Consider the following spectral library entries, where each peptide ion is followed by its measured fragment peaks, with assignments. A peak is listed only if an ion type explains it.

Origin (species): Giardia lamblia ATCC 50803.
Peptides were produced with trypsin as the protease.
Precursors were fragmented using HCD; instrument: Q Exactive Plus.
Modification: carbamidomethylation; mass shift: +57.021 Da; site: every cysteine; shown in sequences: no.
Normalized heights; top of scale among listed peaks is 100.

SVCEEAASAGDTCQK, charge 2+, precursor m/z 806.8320
1426.5570   11 y13
1266.5265   22 y12
1248.5105   6 y12-H2O
1137.4828   39 y11
1119.4747   8 y11-H2O
1008.4417   62 y10
990.4373   4 y10-H2O
937.4042   74 y9
919.3948   7 y9-H2O
866.3668   100 y8
849.3403   4 y8-NH3
848.3536   5 y8-H2O
779.3353   48 y7
729.2903   5 b7-H2O
713.7862   5 y13^2+
708.2975   57 y6
704.7736   5 y13-H2O^2+
676.2590   6 b6
658.2506   12 b6-H2O
651.2769   10 y5
605.2226   7 b5
587.2124   12 b5-H2O
536.2497   39 y4
490.1598   25 int CEEA
476.1780   9 b4
435.2025   17 y3
419.1229   54 int CEE
401.1126   6 int CEE-H2O
347.1383   26 b3
330.1284   6 int EEA
329.1259   4 b3-H2O
290.0802   49 int CE
275.1712   10 y2
262.0852   16 int TC
258.1442   5 y2-NH3
257.1602   5 y2-H2O
187.1077   22 b2
159.1127   38 a2
147.1127   9 y1
133.0430   59 imm(C(cam))
129.1021   5 y1-H2O
Certainty: confident, 99%

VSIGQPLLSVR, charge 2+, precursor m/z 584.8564
1069.6362   4 y10
982.6027   5 y9
869.5219   31 y8
852.4955   3 y8-NH3
812.4971   5 y7
684.4387   71 y6
474.3007   5 y4
397.7470   4 y7-H2O^2+
386.2011   3 int SIGQ
361.2196   5 y3
342.7238   4 y6^2+
299.1708   10 int IGQ
282.1807   7 b3-H2O
227.1755   10 int LL
226.1180   3 int QP
211.1440   4 int PL
201.1233   8 int SI
199.1804   7 int LL-CO
187.1074   11 b2
186.0870   9 int GQ
183.1492   3 int PL-CO
175.1194   8 y1
173.1284   10 int SI-CO
171.1127   13 int IG
159.1126   6 a2
143.1175   3 int IG-CO
101.0714   11 imm(Q)
86.0970   100 imm(L/I)
84.0449   8 imm(Q-NH3)
Certainty: confident, 99%